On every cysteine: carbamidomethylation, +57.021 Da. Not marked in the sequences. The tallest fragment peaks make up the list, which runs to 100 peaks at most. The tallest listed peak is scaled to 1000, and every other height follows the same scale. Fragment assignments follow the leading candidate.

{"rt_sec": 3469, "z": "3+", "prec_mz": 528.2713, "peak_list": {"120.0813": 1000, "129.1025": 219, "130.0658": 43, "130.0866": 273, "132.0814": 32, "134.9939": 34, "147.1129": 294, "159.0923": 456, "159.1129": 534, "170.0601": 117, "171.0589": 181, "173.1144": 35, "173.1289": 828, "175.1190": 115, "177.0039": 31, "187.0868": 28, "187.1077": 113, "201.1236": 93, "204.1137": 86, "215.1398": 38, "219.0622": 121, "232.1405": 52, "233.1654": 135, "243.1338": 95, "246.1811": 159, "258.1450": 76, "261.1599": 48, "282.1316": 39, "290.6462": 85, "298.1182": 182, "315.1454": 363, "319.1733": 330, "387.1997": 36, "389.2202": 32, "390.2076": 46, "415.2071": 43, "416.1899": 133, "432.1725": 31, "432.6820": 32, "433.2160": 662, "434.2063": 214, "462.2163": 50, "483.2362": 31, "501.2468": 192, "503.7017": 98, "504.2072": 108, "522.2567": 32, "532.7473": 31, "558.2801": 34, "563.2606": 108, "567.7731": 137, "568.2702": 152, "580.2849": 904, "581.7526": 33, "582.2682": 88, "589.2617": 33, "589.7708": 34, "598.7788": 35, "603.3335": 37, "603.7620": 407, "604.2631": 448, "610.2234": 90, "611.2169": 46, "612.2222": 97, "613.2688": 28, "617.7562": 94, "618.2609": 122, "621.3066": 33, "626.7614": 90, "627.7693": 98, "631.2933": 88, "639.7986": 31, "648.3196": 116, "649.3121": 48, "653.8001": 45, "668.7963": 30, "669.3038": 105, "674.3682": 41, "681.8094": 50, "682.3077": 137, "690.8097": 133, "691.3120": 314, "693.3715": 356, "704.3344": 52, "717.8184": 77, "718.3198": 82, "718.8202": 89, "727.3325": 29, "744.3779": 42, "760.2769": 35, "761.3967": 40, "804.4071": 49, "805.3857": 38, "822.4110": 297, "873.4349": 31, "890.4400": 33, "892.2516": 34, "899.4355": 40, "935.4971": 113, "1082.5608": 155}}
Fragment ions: {"175.12": "y1", "232.14": "y2", "319.17": "y3", "433.22": "y4", "580.28": "y5", "290.65": "y5^2", "693.37": "y6", "822.41": "y7", "935.50": "y8", "1082.56": "y9", "187.11": "b2", "501.25": "b4", "648.32": "b5", "761.40": "b6", "890.44": "b7", "415.21": "y4-18", "416.19": "y4-17", "563.26": "y5-17", "282.13": "y5-17^2", "804.41": "y7-18", "805.39": "y7-17", "483.24": "b4-18", "631.29": "b5-17", "744.38": "b6-17", "159.11": "a2", "215.14": "internal LE-28", "233.17": "internal FL-28", "243.13": "internal LE", "261.16": "internal FL", "315.15": "internal WQ", "389.22": "internal QFL", "462.22": "internal WQF", "120.08": "F immonium", "159.09": "W immonium"}
Sequences that fit:
#1 SVWQFLELFNSGR: very strong, 99%
Mods: none; Elemental formula: C74H107N19O20; Calculated monoisotopic mass: 1581.7940 Da; Neutral mass: 1581.792 Da; Stretches of unproven order: S1-V2, W3-Q4

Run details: The biological material was derived from Homo sapiens. The peptide ions were fragmented by HCD.